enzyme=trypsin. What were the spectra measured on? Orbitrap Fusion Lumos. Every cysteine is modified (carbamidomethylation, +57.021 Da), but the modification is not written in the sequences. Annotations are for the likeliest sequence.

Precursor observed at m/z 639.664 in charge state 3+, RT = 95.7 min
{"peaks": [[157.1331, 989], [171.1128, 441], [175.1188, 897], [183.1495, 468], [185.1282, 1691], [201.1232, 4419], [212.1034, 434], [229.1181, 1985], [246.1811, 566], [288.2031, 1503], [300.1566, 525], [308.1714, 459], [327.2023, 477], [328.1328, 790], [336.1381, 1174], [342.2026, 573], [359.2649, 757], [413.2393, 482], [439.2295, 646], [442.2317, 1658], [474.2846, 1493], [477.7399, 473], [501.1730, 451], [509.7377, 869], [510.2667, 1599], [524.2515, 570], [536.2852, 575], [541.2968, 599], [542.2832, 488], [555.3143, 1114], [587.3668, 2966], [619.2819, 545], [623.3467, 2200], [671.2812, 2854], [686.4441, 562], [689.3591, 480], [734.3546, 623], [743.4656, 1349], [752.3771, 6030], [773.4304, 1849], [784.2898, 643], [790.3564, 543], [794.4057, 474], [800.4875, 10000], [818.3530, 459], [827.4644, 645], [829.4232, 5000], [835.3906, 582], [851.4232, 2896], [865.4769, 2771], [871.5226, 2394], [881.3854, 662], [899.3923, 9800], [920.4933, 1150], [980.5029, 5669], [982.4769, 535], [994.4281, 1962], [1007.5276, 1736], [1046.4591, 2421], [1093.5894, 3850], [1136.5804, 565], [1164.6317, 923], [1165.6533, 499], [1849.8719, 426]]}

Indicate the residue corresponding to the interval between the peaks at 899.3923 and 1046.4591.
The distance between the peaks is 147.0668, which fits the residue mass of phenylalanine (F), 147.0684.

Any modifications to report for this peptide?
Yes. Modification entry: oxidation on M8.

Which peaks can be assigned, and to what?
a2 201.1232 | b2 229.1181 | y2 246.1811 | GIH internal 308.1714 | GGVI internal 327.2023 | IDL internal 342.2026 | y3 359.2649 | HSEM(ox) internal 501.1730 | b5 536.2852 | y6 686.4441 | y7 743.4656 | y8 800.4875 | b8-CH4SO 835.3906 | y9 871.5226 | b8-H2O 881.3854 | b8 899.3923 | b9 1046.4591

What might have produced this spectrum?
- DLGIHSEM(ox)FAGGVIDLVK, 0.99

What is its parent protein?
Acetyl-CoA hydrolase/transferase C-terminal domain-containing protein (g.36014, A0A1B6EHH6, Cuerna arida), residues 48 to 65 (other genes whose proteins hold it: 1).

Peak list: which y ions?
y2, y3, y6, y7, y8 and y9.